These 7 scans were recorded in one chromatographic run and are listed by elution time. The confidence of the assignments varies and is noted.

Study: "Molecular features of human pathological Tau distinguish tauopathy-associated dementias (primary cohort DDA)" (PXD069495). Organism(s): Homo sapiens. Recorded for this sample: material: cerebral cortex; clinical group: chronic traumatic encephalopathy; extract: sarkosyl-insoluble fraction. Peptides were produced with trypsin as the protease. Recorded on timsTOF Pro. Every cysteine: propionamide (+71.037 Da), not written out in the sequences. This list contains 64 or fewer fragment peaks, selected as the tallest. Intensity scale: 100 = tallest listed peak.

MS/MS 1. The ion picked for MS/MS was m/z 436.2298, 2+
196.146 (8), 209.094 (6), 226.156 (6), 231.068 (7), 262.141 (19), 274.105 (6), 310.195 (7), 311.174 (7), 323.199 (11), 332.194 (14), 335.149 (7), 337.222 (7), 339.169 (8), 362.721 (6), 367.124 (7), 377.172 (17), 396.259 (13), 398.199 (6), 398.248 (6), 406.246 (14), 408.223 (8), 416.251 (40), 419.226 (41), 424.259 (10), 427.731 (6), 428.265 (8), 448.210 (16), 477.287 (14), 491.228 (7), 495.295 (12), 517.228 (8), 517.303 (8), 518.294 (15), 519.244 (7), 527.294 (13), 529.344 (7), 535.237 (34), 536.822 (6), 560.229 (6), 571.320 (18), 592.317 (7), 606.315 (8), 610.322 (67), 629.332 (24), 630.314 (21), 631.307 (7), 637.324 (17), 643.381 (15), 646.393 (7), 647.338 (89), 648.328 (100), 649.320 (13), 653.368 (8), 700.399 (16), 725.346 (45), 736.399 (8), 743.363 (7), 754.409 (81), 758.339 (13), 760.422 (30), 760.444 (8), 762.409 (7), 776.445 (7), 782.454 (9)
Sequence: none found

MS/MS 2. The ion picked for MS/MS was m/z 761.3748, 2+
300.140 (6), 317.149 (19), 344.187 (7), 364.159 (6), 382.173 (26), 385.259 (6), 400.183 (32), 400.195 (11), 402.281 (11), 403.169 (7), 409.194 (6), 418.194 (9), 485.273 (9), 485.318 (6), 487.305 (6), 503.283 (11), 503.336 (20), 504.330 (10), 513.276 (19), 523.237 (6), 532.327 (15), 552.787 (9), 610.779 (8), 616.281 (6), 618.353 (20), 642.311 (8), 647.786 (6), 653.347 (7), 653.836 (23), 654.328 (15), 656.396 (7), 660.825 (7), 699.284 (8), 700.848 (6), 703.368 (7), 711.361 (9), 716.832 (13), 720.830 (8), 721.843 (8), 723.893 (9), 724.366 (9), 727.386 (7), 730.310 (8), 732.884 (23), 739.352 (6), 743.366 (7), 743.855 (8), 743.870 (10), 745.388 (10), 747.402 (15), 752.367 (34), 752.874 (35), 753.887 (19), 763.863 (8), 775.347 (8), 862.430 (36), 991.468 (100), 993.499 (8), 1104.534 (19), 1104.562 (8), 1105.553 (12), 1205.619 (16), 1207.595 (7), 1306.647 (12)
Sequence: TNTTIEDEDTKVR, almost certain, 99%
Peaks accounted for:
300.140 6 unknown
317.149 19 b3
344.187 7 unknown
364.159 6 unknown
382.173 26 unknown
385.259 6 y3-NH3
400.183 32 b4-H2O
400.195 11 unknown
402.281 11 y3
403.169 7 unknown
409.194 6 unknown
418.194 9 b4
485.273 9 unknown
485.318 6 y4-H2O
487.305 6 unknown
503.283 11 unknown
503.336 20 y4
504.330 10 unknown
513.276 19 b5-H2O
523.237 6 unknown
532.327 15 unknown
552.787 9 y9^2
610.779 8 unknown
616.281 6 b11-NH3^2
618.353 20 y5
642.311 8 b6-H2O
647.786 6 unknown
653.347 7 unknown
653.836 23 y11^2
654.328 15 unknown
656.396 7 unknown
660.825 7 unknown
699.284 8 unknown
700.848 6 unknown
703.368 7 unknown
711.361 9 unknown
716.832 13 unknown
720.830 8 unknown
721.843 8 unknown
723.893 9 unknown
724.366 9 unknown
727.386 7 unknown
730.310 8 unknown
732.884 23 unknown
739.352 6 unknown
743.366 7 unknown
743.855 8 unknown
743.870 10 unknown
745.388 10 unknown
747.402 15 y6
752.367 34 parent-H2O^2
752.874 35 parent-NH3^2
753.887 19 unknown
763.863 8 unknown
775.347 8 b7
862.430 36 y7
991.468 100 y8
993.499 8 unknown
1104.534 19 unknown
1104.562 8 y9
1105.553 12 unknown
1205.619 16 y10
1207.595 7 unknown
1306.647 12 y11

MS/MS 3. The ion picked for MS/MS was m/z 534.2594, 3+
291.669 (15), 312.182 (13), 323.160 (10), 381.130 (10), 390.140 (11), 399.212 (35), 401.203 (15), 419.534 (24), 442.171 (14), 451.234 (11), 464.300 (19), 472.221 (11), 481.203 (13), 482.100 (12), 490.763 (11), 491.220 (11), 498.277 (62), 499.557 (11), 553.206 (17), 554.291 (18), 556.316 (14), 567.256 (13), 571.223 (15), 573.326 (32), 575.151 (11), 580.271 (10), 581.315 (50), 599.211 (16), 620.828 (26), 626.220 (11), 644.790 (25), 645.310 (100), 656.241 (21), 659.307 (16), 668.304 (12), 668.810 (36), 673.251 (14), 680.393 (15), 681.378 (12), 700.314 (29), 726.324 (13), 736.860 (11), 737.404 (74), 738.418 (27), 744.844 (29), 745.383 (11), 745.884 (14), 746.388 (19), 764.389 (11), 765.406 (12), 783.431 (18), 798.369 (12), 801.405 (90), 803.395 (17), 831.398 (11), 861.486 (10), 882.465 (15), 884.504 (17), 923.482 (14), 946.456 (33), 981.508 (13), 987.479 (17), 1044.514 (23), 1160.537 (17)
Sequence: LAQEN[Deamidated]GWGVM[Oxidation]VSHR, almost certain, 98%
Peaks accounted for:
291.669 15 unknown
312.182 13 y2
323.160 10 y5^2
381.130 10 unknown
390.140 11 unknown
399.212 35 y3
401.203 15 y7^2
419.534 24 unknown
442.171 14 unknown
451.234 11 unknown
464.300 19 unknown
472.221 11 unknown
481.203 13 unknown
482.100 12 unknown
490.763 11 unknown
491.220 11 unknown
498.277 62 y4
499.557 11 unknown
553.206 17 unknown
554.291 18 unknown
556.316 14 unknown
567.256 13 unknown
571.223 15 unknown
573.326 32 unknown
575.151 11 unknown
580.271 10 y10^2
581.315 50 y5-CH4SO
599.211 16 unknown
620.828 26 unknown
626.220 11 unknown
644.790 25 y11^2
645.310 100 y5
656.241 21 unknown
659.307 16 unknown
668.304 12 unknown
668.810 36 unknown
673.251 14 unknown
680.393 15 unknown
681.378 12 unknown
700.314 29 y12-NH3^2
726.324 13 unknown
736.860 11 unknown
737.404 74 y7-CH4SO
738.418 27 unknown
744.844 29 unknown
745.383 11 unknown
745.884 14 unknown
746.388 19 unknown
764.389 11 unknown
765.406 12 unknown
783.431 18 unknown
798.369 12 unknown
801.405 90 y7
803.395 17 unknown
831.398 11 unknown
861.486 10 unknown
882.465 15 unknown
884.504 17 unknown
923.482 14 y8-CH4SO
946.456 33 unknown
981.508 13 unknown
987.479 17 y8
1044.514 23 y9
1160.537 17 unknown

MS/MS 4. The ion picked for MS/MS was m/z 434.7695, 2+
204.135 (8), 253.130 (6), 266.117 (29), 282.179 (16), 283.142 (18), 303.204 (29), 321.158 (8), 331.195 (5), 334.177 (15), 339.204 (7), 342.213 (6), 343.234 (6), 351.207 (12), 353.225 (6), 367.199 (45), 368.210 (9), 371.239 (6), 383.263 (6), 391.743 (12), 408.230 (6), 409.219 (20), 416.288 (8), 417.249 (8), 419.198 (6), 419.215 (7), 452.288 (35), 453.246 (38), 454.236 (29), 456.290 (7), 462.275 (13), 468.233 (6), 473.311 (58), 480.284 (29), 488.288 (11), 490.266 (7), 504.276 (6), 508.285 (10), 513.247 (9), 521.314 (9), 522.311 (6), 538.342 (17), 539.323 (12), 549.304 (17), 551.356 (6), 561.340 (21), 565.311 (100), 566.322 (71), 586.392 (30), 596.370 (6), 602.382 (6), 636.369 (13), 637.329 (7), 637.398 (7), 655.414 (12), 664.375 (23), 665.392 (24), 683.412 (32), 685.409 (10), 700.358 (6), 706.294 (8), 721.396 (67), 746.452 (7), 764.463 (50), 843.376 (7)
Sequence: NVS[Dehydrated]IGIVGK, highly likely, 90%
Peaks accounted for:
204.135 8 y2
253.130 6 unknown
266.117 29 b3-NH3
282.179 16 internal VS[Dehydrated]I
283.142 18 b3
303.204 29 y3
321.158 8 unknown
331.195 5 unknown
334.177 15 unknown
339.204 7 internal VS[Dehydrated]IG
342.213 6 unknown
343.234 6 unknown
351.207 12 unknown
353.225 6 unknown
367.199 45 unknown
368.210 9 unknown
371.239 6 unknown
383.263 6 internal IGIV
391.743 12 unknown
408.230 6 unknown
409.219 20 unknown
416.288 8 y4
417.249 8 unknown
419.198 6 unknown
419.215 7 unknown
452.288 35 unknown
453.246 38 b5
454.236 29 unknown
456.290 7 unknown
462.275 13 unknown
468.233 6 unknown
473.311 58 y5
480.284 29 unknown
488.288 11 unknown
490.266 7 unknown
504.276 6 unknown
508.285 10 unknown
513.247 9 unknown
521.314 9 unknown
522.311 6 unknown
538.342 17 unknown
539.323 12 unknown
549.304 17 b6-NH3
551.356 6 unknown
561.340 21 unknown
565.311 100 unknown
566.322 71 unknown
586.392 30 y6
596.370 6 unknown
602.382 6 unknown
636.369 13 unknown
637.329 7 unknown
637.398 7 y7-H2O
655.414 12 y7
664.375 23 unknown
665.392 24 b7
683.412 32 unknown
685.409 10 unknown
700.358 6 unknown
706.294 8 unknown
721.396 67 unknown
746.452 7 unknown
764.463 50 unknown
843.376 7 unknown

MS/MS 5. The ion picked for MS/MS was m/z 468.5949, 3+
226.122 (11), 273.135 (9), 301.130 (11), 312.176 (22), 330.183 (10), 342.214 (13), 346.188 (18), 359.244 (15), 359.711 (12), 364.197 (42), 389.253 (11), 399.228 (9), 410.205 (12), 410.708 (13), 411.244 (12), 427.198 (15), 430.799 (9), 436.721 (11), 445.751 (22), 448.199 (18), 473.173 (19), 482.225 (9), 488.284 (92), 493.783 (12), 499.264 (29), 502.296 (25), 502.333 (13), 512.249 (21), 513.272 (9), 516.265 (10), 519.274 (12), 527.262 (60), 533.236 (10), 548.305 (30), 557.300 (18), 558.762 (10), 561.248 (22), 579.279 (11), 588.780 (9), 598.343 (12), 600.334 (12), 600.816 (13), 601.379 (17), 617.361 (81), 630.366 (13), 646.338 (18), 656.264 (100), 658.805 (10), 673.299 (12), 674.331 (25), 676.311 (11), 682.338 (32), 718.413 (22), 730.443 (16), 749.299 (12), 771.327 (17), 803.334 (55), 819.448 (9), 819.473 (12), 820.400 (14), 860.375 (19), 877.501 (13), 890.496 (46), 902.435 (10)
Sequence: [Delta:H(2)C(2)]-VTHYFIDLNKK, highly likely, 85%
Peaks accounted for:
226.122 11 unknown
273.135 9 unknown
301.130 11 unknown
312.176 22 unknown
330.183 10 unknown
342.214 13 unknown
346.188 18 b3-H2O
359.244 15 unknown
359.711 12 unknown
364.197 42 b3
389.253 11 y3
399.228 9 unknown
410.205 12 unknown
410.708 13 unknown
411.244 12 unknown
427.198 15 unknown
430.799 9 unknown
436.721 11 unknown
445.751 22 unknown
448.199 18 internal HYF
473.173 19 unknown
482.225 9 unknown
488.284 92 unknown
493.783 12 unknown
499.264 29 b8-H2O^2
502.296 25 unknown
502.333 13 y4
512.249 21 unknown
513.272 9 unknown
516.265 10 unknown
519.274 12 unknown
527.262 60 b4
533.236 10 unknown
548.305 30 unknown
557.300 18 unknown
558.762 10 unknown
561.248 22 unknown
579.279 11 unknown
588.780 9 unknown
598.343 12 unknown
600.334 12 y5-NH3
600.816 13 unknown
601.379 17 unknown
617.361 81 y5
630.366 13 unknown
646.338 18 a5
656.264 100 unknown
658.805 10 unknown
673.299 12 unknown
674.331 25 b5
676.311 11 unknown
682.338 32 unknown
718.413 22 unknown
730.443 16 y6
749.299 12 unknown
771.327 17 unknown
803.334 55 unknown
819.448 9 unknown
819.473 12 unknown
820.400 14 unknown
860.375 19 unknown
877.501 13 y7
890.496 46 unknown
902.435 10 b7

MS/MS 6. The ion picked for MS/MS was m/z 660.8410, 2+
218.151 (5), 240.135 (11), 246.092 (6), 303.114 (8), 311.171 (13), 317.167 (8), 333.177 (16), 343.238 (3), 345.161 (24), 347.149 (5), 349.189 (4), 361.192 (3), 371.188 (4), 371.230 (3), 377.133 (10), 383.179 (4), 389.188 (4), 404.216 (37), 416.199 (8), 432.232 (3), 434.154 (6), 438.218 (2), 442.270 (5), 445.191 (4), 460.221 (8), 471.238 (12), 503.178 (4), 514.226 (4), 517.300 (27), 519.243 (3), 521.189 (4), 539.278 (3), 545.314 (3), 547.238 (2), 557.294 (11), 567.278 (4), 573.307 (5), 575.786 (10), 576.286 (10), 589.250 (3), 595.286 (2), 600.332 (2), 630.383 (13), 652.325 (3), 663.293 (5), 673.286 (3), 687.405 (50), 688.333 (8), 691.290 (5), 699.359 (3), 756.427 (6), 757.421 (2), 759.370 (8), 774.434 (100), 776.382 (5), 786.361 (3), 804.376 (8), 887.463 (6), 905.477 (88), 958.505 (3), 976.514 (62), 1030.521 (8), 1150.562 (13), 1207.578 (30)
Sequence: IGCAMSGLIADAK, almost certain, 99%
Peaks accounted for:
218.151 5 y2
240.135 11 unknown
246.092 6 internal CA
303.114 8 internal GCA
311.171 13 unknown
317.167 8 a3
333.177 16 y3
343.238 3 unknown
345.161 24 b3
347.149 5 unknown
349.189 4 unknown
361.192 3 unknown
371.188 4 unknown
371.230 3 internal SGLI
377.133 10 internal CAM
383.179 4 unknown
389.188 4 internal MSGL
404.216 37 y4
416.199 8 b4
432.232 3 unknown
434.154 6 internal GCAM
438.218 2 unknown
442.270 5 unknown
445.191 4 unknown
460.221 8 unknown
471.238 12 unknown
503.178 4 unknown
514.226 4 unknown
517.300 27 y5
519.243 3 a5
521.189 4 unknown
539.278 3 unknown
545.314 3 unknown
547.238 2 b5
557.294 11 unknown
567.278 4 y11-NH3^2
573.307 5 unknown
575.786 10 y11^2
576.286 10 y11^2 isotope
589.250 3 unknown
595.286 2 y12-H2O^2
600.332 2 unknown
630.383 13 y6
652.325 3 parent-NH3^2
663.293 5 a7
673.286 3 b7-H2O
687.405 50 y7
688.333 8 unknown
691.290 5 b7
699.359 3 unknown
756.427 6 y8-H2O
757.421 2 unknown
759.370 8 unknown
774.434 100 y8
776.382 5 a8
786.361 3 b8-H2O
804.376 8 b8
887.463 6 y9-H2O
905.477 88 y9
958.505 3 y10-H2O
976.514 62 y10
1030.521 8 unknown
1150.562 13 y11
1207.578 30 y12

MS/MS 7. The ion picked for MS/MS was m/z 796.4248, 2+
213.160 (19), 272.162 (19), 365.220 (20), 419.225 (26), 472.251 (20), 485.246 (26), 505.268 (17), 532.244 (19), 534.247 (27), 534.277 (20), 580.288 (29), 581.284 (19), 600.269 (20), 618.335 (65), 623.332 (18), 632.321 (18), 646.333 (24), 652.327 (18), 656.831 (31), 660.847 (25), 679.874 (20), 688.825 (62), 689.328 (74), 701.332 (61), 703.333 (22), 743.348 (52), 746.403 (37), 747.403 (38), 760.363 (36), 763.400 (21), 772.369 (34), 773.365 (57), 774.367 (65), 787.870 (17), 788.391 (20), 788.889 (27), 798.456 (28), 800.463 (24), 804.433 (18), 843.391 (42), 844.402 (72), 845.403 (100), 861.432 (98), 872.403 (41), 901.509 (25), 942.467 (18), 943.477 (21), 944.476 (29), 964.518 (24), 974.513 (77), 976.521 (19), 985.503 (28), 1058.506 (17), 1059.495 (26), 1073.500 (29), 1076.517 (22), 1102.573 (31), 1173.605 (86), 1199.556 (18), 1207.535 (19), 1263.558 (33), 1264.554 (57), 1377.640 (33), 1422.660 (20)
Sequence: SALFAQLN[Deamidated]QGEAITK, more likely than not, 80%; or SALFAQLNQ[Deamidated]GEAITK, less likely, 15%
Too few site-determining ions to place the modification firmly.
Peaks accounted for, assuming the first:
213.160 19 unknown
272.162 19 b3
365.220 20 unknown
419.225 26 b4
472.251 20 b5-H2O
485.246 26 unknown
505.268 17 unknown
532.244 19 unknown
534.247 27 unknown
534.277 20 unknown
580.288 29 unknown
581.284 19 unknown
600.269 20 unknown
618.335 65 b6
623.332 18 unknown
632.321 18 unknown
646.333 24 unknown
652.327 18 y12-NH3^2
656.831 31 unknown
660.847 25 y12^2
679.874 20 unknown
688.825 62 unknown
689.328 74 unknown
701.332 61 unknown
703.333 22 unknown
743.348 52 unknown
746.403 37 y7
747.403 38 unknown
760.363 36 unknown
763.400 21 unknown
772.369 34 unknown
773.365 57 unknown
774.367 65 unknown
787.870 17 unknown
788.391 20 unknown
788.889 27 unknown
798.456 28 unknown
800.463 24 unknown
804.433 18 unknown
843.391 42 unknown
844.402 72 y8-NH3
845.403 100 unknown
861.432 98 y8
872.403 41 unknown
901.509 25 unknown
942.467 18 unknown
943.477 21 unknown
944.476 29 unknown
964.518 24 unknown
974.513 77 b9
976.521 19 unknown
985.503 28 unknown
1058.506 17 unknown
1059.495 26 unknown
1073.500 29 unknown
1076.517 22 unknown
1102.573 31 y10
1173.605 86 y11
1199.556 18 unknown
1207.535 19 unknown
1263.558 33 unknown
1264.554 57 unknown
1377.640 33 unknown
1422.660 20 unknown